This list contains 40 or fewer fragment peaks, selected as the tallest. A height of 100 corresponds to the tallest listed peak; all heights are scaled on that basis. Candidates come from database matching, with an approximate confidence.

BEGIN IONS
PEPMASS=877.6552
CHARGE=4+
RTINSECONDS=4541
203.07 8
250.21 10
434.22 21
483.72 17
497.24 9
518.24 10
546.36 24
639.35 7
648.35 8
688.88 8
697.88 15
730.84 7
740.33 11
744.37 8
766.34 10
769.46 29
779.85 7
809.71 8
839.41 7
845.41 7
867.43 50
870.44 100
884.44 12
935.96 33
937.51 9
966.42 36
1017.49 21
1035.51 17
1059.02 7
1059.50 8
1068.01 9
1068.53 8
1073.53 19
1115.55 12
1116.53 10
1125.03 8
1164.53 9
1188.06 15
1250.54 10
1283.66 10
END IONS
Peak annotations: 250.21 is y(2) +VK(+4); 546.36 is y(5) +PAQ; 867.43 is y(8) +PGS(ph); 434.22 is y(8) 2+; 870.44 is b(8); 648.35 is b(12) 2+; 697.88 is b(13) 2+ +V; 935.96 is b(17) 2+; 1017.49 is b(18) 2+ +Y; 1068.01 is b(19) 2+ +T; 1125.03 is b(20) 2+ +N; 769.46 is y(8)-H3PO4; 639.35 is b(12)-H2O 2+; 688.88 is b(13)-H2O 2+; 1059.02 is b(19)-H2O 2+; 1059.50 is b(19)-NH3 2+; 1116.53 is b(20)-NH3 2+; 1188.06 is b(22)-H3PO4 2+
Sequence: SR(+6)PEAVSHPLNTVTEDMYTNGS(ph)PAPGS(ph)PAQVK(+4), probability 0.90
Chemical formula: C136[13C]6H223[2H]4N41O56P2S
Theoretical neutral mass: 3506.5824 Da
Intensity explained: 60%
Bonds covered: 10 of 31
Measured neutral mass: 3506.592 Da
Order taken from the database: S1-H8, P9-T12, T14-M17, G21-A24, P25-S27, P28-Q30, V31-K32

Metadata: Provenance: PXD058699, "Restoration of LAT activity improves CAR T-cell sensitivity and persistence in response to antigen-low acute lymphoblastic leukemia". This sample is of Homo sapiens origin. For digestion, trypsin was used. The peptide ions were fragmented by HCD; the mass spectrometer was Q Exactive HF-X.